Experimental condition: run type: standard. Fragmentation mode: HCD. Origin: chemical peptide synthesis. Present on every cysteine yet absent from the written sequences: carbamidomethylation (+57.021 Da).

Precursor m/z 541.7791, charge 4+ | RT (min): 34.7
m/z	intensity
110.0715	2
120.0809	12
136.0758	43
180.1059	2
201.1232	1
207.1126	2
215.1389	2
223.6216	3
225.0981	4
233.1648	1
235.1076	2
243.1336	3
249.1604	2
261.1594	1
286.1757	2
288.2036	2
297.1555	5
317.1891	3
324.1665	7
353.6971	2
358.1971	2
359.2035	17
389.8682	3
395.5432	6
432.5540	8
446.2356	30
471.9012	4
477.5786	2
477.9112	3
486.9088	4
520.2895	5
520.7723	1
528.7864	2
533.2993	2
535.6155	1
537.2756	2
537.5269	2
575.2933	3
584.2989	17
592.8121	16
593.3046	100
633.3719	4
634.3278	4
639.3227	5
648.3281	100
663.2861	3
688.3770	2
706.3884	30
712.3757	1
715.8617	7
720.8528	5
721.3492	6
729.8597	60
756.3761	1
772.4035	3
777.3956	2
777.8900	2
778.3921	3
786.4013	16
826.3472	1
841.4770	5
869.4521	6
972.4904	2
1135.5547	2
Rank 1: HSVPVLPHGDQQYLFSPSR (confidence 0.99)
Mods: none; Calculated monoisotopic mass: 2163.0861 Da; Mass error: +0.5 ppm; Matched intensity: 87%
Labelled peaks: 359.2035 y3, 180.1059 y3 2+, 446.2356 y4, 223.6216 y4 2+, 593.3046 y5, 297.1555 y5 2+, 706.3884 y6, 353.6971 y6 2+, 869.4521 y7, 225.0981 b2, 324.1665 b3, 520.2895 b5, 633.3719 b6, 317.1891 b6 2+, 584.2989 b11 2+, 389.8682 b11 3+, 648.3281 b12 2+, 432.5540 b12 3+, 729.8597 b13 2+, 486.9088 b13 3+, 786.4013 b14 2+, 575.2933 y5-H2O, 688.3770 y6-H2O, 639.3227 b12-H2O 2+, 720.8528 b13-H2O 2+, 721.3492 b13-NH3 2+, 777.3956 b14-H2O 2+, 777.8900 b14-NH3 2+, 537.2756 precursor-H2O 4+, 537.5269 precursor-NH3 4+, 207.1126 int(FS-CO), 233.1648 int(LF-CO), 235.1076 int(FS), 261.1594 int(LF), 663.2861 int(PHGDQQ), 110.0715 Imm-H, 120.0809 Imm-F, 136.0758 Imm-Y, 778.3921 b14-NH3 2+ isotope